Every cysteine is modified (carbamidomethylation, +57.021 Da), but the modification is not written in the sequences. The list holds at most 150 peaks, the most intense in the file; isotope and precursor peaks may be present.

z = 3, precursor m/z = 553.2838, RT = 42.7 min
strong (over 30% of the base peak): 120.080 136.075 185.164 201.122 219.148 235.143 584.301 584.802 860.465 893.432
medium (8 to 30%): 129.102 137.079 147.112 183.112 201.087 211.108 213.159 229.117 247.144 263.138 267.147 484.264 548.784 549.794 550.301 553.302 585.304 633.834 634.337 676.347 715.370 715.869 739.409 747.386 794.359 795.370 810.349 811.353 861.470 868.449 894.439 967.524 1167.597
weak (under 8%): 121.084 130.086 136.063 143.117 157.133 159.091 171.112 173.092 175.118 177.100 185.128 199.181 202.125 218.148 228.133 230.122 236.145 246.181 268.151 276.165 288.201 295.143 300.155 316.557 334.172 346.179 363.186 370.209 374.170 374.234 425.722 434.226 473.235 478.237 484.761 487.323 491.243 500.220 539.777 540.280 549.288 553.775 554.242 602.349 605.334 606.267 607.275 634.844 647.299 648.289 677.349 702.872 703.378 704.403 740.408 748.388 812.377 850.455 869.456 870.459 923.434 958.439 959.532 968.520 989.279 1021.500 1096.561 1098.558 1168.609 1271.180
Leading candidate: EVYVAEVEHDLQVK 99%
Modified residues: none; Mass error: -3.8 ppm; Share of listed intensity explained: 42%; Bonds covered: 11 of 13; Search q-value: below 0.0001; From protein: Ubiquitin carboxyl-terminal hydrolase (usp-4, V6CJY2); Location: 615-628; Observed mass: 1656.830 Da
Fragment matches: 129.10: y1-H2O; 130.09: y1-NH3; 136.08: immonium Y; 137.08: immonium Y iso1; 147.11: y1; 201.12: a2; 202.13: a2 iso1; 211.11: b2-H2O; 229.12: b2; 230.12: b2 iso1; 246.18: y2; 300.16: int. VAE; 370.21: y6 2+; 374.17: b3-H2O; 425.72: y7-H2O 2+; 473.24: b4-H2O; 484.26: y8 2+; 484.76: y8 2+ iso1; 487.32: y4; 491.24: b4; 539.78: y9-H2O 2+; 540.28: y9-H2O 2+ iso1; 548.78: y9 2+; 549.29: y9 2+ iso1; 584.30: y10 2+; 584.80: y10 2+ iso1; 585.30: y10 2+ iso2; 602.35: y5; 633.83: y11 2+; 634.34: y11 2+ iso1; 634.84: y11 2+ iso2; 715.37: y12 2+; 715.87: y12 2+ iso1; 739.41: y6; 740.41: y6 iso1; 868.45: y7; 869.46: y7 iso1; 870.46: y7 iso2; 967.52: y8; 968.52: y8 iso1; 1096.56: y9; 1167.60: y10; 1168.61: y10 iso1

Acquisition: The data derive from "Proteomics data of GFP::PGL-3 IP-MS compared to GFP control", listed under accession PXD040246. The sample was prepared from Caenorhabditis elegans. Recorded for this sample: material: embryos; treatment: heat stress (26 °C); extract: GFP-Trap immunoprecipitation. Digest: trypsin. Fragmentation was carried out by HCD, with Orbitrap Exploris 480 as the instrument.